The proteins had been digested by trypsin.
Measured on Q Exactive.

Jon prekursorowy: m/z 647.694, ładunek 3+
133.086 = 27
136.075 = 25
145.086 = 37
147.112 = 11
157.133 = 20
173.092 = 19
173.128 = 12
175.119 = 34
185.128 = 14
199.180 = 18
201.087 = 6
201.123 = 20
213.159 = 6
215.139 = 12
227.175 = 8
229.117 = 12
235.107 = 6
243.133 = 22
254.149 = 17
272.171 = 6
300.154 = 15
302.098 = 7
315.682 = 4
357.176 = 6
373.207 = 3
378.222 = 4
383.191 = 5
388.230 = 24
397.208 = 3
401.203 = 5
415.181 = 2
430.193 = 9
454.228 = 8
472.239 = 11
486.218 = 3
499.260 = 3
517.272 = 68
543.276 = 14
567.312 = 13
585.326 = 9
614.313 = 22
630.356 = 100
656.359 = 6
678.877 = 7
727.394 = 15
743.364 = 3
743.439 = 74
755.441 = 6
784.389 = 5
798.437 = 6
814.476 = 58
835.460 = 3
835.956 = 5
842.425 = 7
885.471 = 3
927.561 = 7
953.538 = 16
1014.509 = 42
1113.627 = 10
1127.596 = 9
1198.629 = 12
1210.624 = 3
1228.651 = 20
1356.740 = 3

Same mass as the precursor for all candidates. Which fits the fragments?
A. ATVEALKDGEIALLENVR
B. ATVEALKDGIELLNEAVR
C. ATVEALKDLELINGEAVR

The answer is A. Per candidate, the matched b and y ions number 22 for A, 13 for B and 10 for C.

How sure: 99%
Labelled peaks: 157.133 int(AL-CO); 173.092 b2; 173.128 int(TV-CO); 175.119 y1; 185.128 int(AL); 199.180 int(LL-CO); 201.087 int(EA); 201.123 int(TV); 215.139 int(EI-CO); 227.175 int(LL); 229.117 int(VE); 243.133 int(EI); 254.149 b3-H2O; 300.154 int(VEA); 302.098 int(DGE); 315.682 y5++; 357.176 int(LEN); 373.207 a4; 383.191 b4-H2O; 388.230 y3; 401.203 b4; 415.181 int(DGEI); 430.193 int(KDGE); 454.228 b5-H2O; 472.239 b5; 499.260 y4-H2O; 517.272 y4; 567.312 b6-H2O; 585.326 b6; 630.356 y5; 656.359 b13++; 678.877 y12++; 743.439 y6; 814.476 y7; 835.460 y15++; 835.956 y15++ isotope; 885.471 b9; 927.561 y8; 1014.509 b10; 1113.627 y10; 1127.596 b11; 1198.629 b12; 1228.651 y11; 1356.740 y12